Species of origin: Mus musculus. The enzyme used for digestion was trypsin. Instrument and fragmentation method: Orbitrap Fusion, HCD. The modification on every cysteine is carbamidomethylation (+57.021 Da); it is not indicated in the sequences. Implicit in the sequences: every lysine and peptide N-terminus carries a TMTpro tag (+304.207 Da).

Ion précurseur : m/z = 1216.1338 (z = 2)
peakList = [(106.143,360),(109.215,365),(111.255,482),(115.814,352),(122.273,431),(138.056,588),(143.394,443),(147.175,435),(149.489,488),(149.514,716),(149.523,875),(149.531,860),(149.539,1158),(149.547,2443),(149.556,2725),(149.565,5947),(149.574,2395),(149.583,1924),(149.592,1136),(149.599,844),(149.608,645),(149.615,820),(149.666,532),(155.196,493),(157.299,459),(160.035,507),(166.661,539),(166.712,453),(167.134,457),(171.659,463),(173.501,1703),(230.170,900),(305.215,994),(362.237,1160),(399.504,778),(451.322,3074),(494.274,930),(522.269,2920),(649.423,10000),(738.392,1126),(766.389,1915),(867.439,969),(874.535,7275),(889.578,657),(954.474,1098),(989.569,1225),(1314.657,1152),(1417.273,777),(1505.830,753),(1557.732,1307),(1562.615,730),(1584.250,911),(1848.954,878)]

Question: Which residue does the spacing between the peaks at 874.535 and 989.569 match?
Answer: For a gap of 115.034, the match is aspartate (D), with residue mass 115.027.

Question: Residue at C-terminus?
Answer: Residue: lysine (K).

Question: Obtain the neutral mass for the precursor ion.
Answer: Taking the proton mass 1.00728 off the m/z and then multiplying by 2 gives 2430.253 Da.

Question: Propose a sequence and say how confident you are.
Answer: GCPFTSFNVQDPQPTK (prob. 99%)

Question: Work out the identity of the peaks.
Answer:
451.32  y1
649.42  y3
874.54  y5
989.57  y6
362.24  b1
522.27  b2
766.39  b4
867.44  b5
954.47  b6
1314.66  b9
1557.73  b11
494.27  a2
738.39  a4
305.22  intact tag

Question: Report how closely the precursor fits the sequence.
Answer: m/z calculated: 1216.1322. Resulting error: +1.3 ppm.